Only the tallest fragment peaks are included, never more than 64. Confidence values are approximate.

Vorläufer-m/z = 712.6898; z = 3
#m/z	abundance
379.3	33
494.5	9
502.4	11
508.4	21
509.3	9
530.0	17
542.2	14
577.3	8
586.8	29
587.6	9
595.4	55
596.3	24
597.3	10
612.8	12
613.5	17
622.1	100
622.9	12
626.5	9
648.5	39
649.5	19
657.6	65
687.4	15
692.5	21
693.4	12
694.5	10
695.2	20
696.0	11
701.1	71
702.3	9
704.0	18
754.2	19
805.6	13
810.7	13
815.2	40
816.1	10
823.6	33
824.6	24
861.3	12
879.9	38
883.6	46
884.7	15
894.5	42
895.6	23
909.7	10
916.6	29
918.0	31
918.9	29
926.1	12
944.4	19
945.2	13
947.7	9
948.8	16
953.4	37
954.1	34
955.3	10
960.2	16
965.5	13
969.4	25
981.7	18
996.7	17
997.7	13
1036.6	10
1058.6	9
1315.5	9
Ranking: {"AQSTSAEAAVAALAALDSEFGR": "90%"}
Mods: none; Elemental formula: C90H146N26O34; Theoretical neutral mass: 2135.0495 Da; Share of listed intensity explained: 48%; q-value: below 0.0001
Annotated peaks:
y3	379.3
b11^2+	494.5
y4	508.4
y4 isotope	509.3
b12^2+	530.0
y5	595.4
y5 isotope	596.3
b14^2+	622.1
b15-18^2+	648.5
b15^2+	657.6
b18^2+	815.2
y7	823.6
b19^2+	879.9
y8	894.5
y8 isotope	895.6
b10	916.6
b20^2+	953.4
y9	965.5
y20^2+	969.4
b21^2+	981.7
b12	1058.6

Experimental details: The study covers Bathymodiolus thermophilus and Bathymodiolus azoricus. The sample: material: gill tissue. The protease here was trypsin. Fragment tolerance: 0.5 m/z.